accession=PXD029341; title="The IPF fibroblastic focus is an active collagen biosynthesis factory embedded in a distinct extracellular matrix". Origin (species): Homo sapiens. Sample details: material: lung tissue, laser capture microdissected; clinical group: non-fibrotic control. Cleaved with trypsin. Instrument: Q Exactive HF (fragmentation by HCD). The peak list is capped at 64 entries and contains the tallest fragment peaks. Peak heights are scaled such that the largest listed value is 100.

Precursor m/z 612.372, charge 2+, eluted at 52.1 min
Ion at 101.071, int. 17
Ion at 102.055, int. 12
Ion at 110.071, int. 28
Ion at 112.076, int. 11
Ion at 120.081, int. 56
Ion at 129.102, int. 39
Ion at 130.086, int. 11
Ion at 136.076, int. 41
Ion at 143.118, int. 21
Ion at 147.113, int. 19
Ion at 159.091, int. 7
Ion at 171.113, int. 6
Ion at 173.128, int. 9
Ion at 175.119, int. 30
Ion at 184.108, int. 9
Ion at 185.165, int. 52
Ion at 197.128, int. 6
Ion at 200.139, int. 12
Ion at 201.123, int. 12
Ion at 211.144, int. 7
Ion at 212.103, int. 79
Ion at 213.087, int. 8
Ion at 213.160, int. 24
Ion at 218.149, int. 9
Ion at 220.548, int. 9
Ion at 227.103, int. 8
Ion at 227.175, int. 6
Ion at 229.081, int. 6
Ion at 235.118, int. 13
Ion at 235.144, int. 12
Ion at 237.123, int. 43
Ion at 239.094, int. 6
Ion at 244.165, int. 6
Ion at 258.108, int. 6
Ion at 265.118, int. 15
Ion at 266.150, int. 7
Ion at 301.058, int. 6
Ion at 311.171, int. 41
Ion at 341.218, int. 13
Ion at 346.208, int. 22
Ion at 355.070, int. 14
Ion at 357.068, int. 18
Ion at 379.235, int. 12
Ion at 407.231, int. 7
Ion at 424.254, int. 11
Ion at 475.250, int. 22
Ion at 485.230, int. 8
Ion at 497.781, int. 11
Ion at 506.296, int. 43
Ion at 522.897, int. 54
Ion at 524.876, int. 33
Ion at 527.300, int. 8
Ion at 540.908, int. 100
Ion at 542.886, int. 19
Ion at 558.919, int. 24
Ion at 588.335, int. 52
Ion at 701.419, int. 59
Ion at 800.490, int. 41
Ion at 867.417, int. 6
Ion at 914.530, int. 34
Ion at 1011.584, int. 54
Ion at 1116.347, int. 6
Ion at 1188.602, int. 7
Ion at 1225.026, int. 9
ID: no reliable match